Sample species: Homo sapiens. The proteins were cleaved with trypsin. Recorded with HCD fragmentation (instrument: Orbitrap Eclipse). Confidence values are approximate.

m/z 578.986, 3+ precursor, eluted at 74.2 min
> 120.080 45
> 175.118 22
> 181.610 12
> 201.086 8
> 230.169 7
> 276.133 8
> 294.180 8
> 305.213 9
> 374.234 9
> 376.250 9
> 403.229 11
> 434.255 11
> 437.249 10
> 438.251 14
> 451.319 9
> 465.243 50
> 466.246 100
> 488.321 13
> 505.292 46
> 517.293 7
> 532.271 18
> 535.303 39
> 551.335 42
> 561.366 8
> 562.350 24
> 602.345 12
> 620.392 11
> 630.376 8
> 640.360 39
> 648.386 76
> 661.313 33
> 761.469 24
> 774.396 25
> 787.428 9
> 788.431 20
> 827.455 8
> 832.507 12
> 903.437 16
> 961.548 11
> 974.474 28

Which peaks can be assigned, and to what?
648.386 → b3
535.303 → b2
661.313 → y5
974.474 → y8
774.396 → y6
761.469 → b4
175.118 → y1
532.271 → y4
903.437 → y7
832.507 → b5
403.229 → y3
620.392 → a3
961.548 → b6
434.255 → b1
305.213 → tag ion
201.086 → internal-AE
630.376 → b3-H2O
517.293 → b2-H2O

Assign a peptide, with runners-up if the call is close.
(+304.21)-ETLIAEIEELDR - very high

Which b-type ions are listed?
b1, b2, b3, b4, b5 and b6.